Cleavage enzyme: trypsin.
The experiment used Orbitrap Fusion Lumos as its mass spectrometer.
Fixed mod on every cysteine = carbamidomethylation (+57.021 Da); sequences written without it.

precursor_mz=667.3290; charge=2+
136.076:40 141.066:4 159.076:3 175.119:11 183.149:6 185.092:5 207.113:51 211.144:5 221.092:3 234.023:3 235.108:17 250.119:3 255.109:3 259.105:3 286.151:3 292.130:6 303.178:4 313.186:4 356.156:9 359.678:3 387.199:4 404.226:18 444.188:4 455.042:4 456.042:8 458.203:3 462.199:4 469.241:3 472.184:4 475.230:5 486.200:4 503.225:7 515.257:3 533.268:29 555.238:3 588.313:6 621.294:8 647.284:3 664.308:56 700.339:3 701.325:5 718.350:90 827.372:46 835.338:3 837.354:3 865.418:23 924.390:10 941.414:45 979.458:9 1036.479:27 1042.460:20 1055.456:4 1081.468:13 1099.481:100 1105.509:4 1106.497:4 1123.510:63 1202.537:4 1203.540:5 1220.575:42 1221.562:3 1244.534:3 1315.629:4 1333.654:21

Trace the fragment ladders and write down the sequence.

Precursor neutral mass is 1332.643 Da (m/z 667.3290, charge state 2+).

From the C-terminus, the y series, with water plus one proton (19.018) as its origin:
y1 175.119: +156.101 = R
y? 621.294: +446.175 = residues left unassigned
y? 718.350: +97.056 = P
y? 865.418: +147.068 = F
y? 979.458: +114.040 = N
y? 1036.479: +57.021 = G
y? 1123.510: +87.031 = S
y? 1220.575: +97.065 = P
MH+ minus the last y ion: 113.08 = L/I

The b series is read from the N-terminus and starts from a proton (1.007):
b2 211.144: +210.137 = a gap, perhaps L/I + P
b? 469.241: +258.097 = a mass that would fit E + E

The steps fix LPSGNFP<446.175>R, where a mass stands for residues that they leave open. Read L as L or I.

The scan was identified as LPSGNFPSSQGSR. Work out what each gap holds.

446.175 Da is SSQGS, whose residues add up to 446.176.
Peptide mass: 1332.642 Da (calculated).

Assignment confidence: near certain, 99%
Annotation:
y7: 718.35
y11: 1123.51
y12: 1220.58
y10: 1036.48
y8: 865.42
p: 1333.65
y1: 175.12
internal PSGN: 356.16
y9: 979.46
y6: 621.29
internal PSGNF: 503.23
a2: 183.15
y7-NH3: 701.33
y12-NH3: 1203.54
b2: 211.14
y11-H2O: 1105.51
b5: 469.24
internal SGN: 259.11
y7-H2O: 700.34
y7++: 359.68
Apparently also in the isolation window: AYGTNYMETQR (2+), giving b2 235.11, b3 292.13, y2 303.18, y3 404.23, y4 533.27, y5 664.31, y6 827.37, y7 941.41, y8 1042.46, y9 1099.48